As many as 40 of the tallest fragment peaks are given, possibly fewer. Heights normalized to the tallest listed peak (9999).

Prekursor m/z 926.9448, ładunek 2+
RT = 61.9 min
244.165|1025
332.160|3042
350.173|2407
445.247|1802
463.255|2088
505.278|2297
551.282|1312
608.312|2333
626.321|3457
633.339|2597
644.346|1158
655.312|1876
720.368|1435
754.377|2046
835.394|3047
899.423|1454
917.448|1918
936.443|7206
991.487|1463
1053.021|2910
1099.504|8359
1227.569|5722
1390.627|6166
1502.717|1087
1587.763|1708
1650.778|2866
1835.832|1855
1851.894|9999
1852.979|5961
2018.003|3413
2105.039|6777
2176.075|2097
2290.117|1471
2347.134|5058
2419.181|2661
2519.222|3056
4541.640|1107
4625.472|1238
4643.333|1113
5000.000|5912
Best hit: TTFLYQYTDSQFNPK
Estimated probability: 0.99
PTMs: none
Error: +3.8 ppm
Intensity explained: 49%
Cleavages seen: 11 of 14
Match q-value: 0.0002
Residues whose order the peaks leave open: F12-N13, P14-K15
Matched peaks:
244.165|1025 y2
332.160|3042 b3-H2O
350.173|2407 b3
445.247|1802 b4-H2O
463.255|2088 b4
505.278|2297 y4
551.282|1312 n/a
608.312|2333 b5-H2O
626.321|3457 b5
633.339|2597 y5
644.346|1158 n/a
655.312|1876 n/a
720.368|1435 y6
754.377|2046 b6
835.394|3047 y7
899.423|1454 b7-H2O
917.448|1918 b7
936.443|7206 y8
991.487|1463 n/a
1053.021|2910 n/a
1099.504|8359 y9
1227.569|5722 y10
1390.627|6166 y11
1502.717|1087 n/a
1587.763|1708 n/a
1650.778|2866 y13
1835.832|1855 n/a
1851.894|9999 n/a
1852.979|5961 n/a
2018.003|3413 n/a
2105.039|6777 n/a
2176.075|2097 n/a
2290.117|1471 n/a
2347.134|5058 n/a
2419.181|2661 n/a
2519.222|3056 n/a
4541.640|1107 n/a
4625.472|1238 n/a
4643.333|1113 n/a
5000.000|5912 n/a

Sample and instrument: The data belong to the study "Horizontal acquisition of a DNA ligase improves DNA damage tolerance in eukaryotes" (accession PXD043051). Origin (species): Adineta vaga. Sample details: material: whole animal soluble protein extract. Protease used: trypsin. Spectra were acquired on timsTOF Pro.